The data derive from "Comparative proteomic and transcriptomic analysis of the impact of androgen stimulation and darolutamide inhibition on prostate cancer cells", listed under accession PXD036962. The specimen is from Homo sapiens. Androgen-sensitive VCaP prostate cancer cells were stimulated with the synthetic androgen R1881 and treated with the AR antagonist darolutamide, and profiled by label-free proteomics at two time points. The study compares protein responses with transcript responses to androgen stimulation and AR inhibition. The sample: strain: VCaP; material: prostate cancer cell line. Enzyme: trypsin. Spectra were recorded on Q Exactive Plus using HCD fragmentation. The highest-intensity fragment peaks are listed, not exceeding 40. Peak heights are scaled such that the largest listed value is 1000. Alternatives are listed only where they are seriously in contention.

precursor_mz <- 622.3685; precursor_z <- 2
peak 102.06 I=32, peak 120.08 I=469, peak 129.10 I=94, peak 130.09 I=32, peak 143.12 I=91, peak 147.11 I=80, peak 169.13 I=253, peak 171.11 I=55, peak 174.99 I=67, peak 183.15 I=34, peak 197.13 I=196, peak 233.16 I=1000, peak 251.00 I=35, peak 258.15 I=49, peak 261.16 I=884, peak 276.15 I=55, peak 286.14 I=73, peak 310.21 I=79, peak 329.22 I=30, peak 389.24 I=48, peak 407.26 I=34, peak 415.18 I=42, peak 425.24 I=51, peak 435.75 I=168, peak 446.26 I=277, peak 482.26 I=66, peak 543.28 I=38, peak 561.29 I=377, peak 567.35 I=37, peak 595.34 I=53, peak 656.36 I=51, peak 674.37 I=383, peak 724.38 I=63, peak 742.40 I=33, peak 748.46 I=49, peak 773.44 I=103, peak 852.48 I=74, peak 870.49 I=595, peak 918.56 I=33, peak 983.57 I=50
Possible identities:
* FLIPVLN[Deamidated]GLEK - 0.99
Molecular formula: C60H98N12O16 | Theoretical neutral mass: 1242.7224 Da | Mass error: +0.1 ppm | Source protein: Symplekin (SYMPK, Q92797) | Neutral mass: 1242.722 Da
Explained peaks: 102.06 (Imm-E) | 120.08 (Imm-F) | 129.10 (y(1)-H2O) | 130.09 (y(1)-NH3) | 143.12 (GL-CO internal) | 147.11 (y(1)) | 169.13 (PV-CO internal) | 171.11 (GL internal) | 197.13 (PV internal) | 233.16 (a(2)) | 258.15 (y(2)-H2O) | 261.16 (b(2)) | 276.15 (y(2)) | 286.14 (LN[Deamidated]G internal) | 310.21 (IPV internal) | 389.24 (y(3)) | 415.18 (N[Deamidated]GLE internal) | 425.24 (PVLN[Deamidated] internal) | 435.75 (y(8)++) | 446.26 (y(4)) | 482.26 (PVLN[Deamidated]G internal) | 543.28 (y(5)-H2O) | 561.29 (y(5)) | 595.34 (PVLN[Deamidated]GL internal) | 656.36 (y(6)-H2O) | 674.37 (y(6)) | 773.44 (y(7)) | 852.48 (y(8)-H2O) | 870.49 (y(8)) | 983.57 (y(9))